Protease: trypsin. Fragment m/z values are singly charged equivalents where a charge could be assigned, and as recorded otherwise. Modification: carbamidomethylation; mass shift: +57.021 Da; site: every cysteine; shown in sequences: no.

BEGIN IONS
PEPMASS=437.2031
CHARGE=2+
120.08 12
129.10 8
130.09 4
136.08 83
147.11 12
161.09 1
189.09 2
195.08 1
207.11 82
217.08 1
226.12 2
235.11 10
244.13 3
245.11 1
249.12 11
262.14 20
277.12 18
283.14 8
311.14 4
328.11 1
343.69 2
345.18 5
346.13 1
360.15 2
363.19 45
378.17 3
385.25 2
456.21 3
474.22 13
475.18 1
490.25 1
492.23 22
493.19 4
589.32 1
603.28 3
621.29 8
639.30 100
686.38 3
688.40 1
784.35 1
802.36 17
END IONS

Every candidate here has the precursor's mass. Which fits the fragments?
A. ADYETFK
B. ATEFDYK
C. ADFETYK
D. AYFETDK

Option D, AYFETDK. Matched b and y ions: 2 for A, 2 for B, 2 for C and 7 for D.

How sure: firm, 99%
Ions assigned:
- y1, 147.11
- y2, 262.14
- y3, 363.19
- y4, 492.23
- y5, 639.30
- y6, 802.36
- b2, 235.11
- y1-18, 129.10
- y1-17, 130.09
- y2-18, 244.13
- y2-17, 245.11
- y3-18, 345.18
- y4-18, 474.22
- y5-18, 621.29
- y6-18, 784.35
- a2, 207.11
- int. TD-28, 189.09
- int. TD, 217.08
- int. FE-28, 249.12
- int. FE, 277.12
- int. YF-28, 283.14
- int. YF, 311.14
- int. ETD-18, 328.11
- int. ETD, 346.13
- int. FET-18, 360.15
- int. FET, 378.17
- int. FETD, 493.19
- imm(F), 120.08
- imm(Y), 136.08